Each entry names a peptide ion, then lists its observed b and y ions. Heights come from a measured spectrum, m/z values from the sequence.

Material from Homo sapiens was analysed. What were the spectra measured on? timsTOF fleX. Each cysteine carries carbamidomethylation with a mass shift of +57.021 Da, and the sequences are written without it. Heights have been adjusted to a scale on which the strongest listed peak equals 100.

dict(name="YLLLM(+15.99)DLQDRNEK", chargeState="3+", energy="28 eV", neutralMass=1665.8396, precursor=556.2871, mass_to_charge=[390.198,695.853,696.353,752.395,760.874,1017.496], rel_int=[54,65,35,15,100,76], ion=["y3","y11^2","b11^2","y12^2","b12^2","y8"])

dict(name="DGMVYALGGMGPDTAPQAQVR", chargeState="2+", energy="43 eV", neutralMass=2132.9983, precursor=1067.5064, mass_to_charge=[864.392,995.432,1052.454,1082.559,1139.580], rel_int=[11,100,11,49,13], ion=["b9","b10","b11","y10","y11"])

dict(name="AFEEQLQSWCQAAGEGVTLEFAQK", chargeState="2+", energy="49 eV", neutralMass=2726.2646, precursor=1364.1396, mass_to_charge=[846.399,933.431,935.520,992.541,1178.605], rel_int=[22,100,63,80,20], ion=["b7","b8","y8","y9","y11"])

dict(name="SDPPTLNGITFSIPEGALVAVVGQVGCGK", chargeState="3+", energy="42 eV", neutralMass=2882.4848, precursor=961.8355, mass_to_charge=[611.304,705.335,895.452,903.472,974.509,996.500,1073.577,1186.661], rel_int=[36,20,85,18,18,44,82,100], ion=["b6","y7","b9","y9","y10","b10","y11","y12"])